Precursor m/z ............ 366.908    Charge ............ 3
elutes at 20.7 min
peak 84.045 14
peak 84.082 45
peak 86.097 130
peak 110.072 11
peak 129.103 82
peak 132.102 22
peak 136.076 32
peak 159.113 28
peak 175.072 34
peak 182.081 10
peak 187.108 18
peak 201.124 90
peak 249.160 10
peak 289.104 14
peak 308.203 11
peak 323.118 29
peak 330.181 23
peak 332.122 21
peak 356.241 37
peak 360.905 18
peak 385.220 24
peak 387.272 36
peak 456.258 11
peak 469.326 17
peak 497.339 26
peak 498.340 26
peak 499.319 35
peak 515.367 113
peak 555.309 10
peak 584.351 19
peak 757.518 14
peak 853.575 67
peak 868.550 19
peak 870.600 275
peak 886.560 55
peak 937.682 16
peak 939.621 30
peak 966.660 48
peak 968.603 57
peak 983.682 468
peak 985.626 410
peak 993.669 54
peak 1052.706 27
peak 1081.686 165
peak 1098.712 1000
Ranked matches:
1) DIRAKKRVL 99%
Mods: none; Calculated monoisotopic mass: 1097.7033 Da; Cleavages seen: 8 of 8; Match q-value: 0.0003; Protein: Pre-mRNA-processing factor 6 (PRPF6, O94906); Protein positions: 385-393; Taxon: Homo sapiens; Order taken from the database: none
Peak labels:
peak 84.045 14 = ?
peak 84.082 45 = imm(K-NH3)
peak 86.097 130 = imm(L/I)
peak 110.072 11 = ?
peak 129.103 82 = ?
peak 132.102 22 = y1
peak 136.076 32 = ?
peak 159.113 28 = ?
peak 175.072 34 = ?
peak 182.081 10 = ?
peak 187.108 18 = ?
peak 201.124 90 = a2
peak 249.160 10 = ?
peak 289.104 14 = ?
peak 308.203 11 = ?
peak 323.118 29 = ?
peak 330.181 23 = ?
peak 332.122 21 = ?
peak 356.241 37 = internal RAK
peak 360.905 18 = precursor-H2O^3+
peak 385.220 24 = b3
peak 387.272 36 = y3
peak 456.258 11 = b4
peak 469.326 17 = internal IRAK
peak 497.339 26 = ?
peak 498.340 26 = y4-NH3
peak 499.319 35 = ?
peak 515.367 113 = y4
peak 555.309 10 = ?
peak 584.351 19 = b5
peak 757.518 14 = ?
peak 853.575 67 = y7-NH3
peak 868.550 19 = b7
peak 870.600 275 = y7
peak 886.560 55 = ?
peak 937.682 16 = ?
peak 939.621 30 = ?
peak 966.660 48 = y8-NH3
peak 968.603 57 = ?
peak 983.682 468 = y8
peak 985.626 410 = ?
peak 993.669 54 = ?
peak 1052.706 27 = ?
peak 1081.686 165 = ?
peak 1098.712 1000 = precursor

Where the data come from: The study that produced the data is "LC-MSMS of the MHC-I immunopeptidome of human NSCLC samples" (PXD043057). The sample originates from Homo sapiens. Experimental condition: material: lung tumor tissue; clinical group: non-small cell lung carcinoma; extract: MHC class I immunoprecipitation (W6/32), eluted peptides. Was there a digestion step? No, the peptides were measured without protease treatment. Data were collected on orbitrap.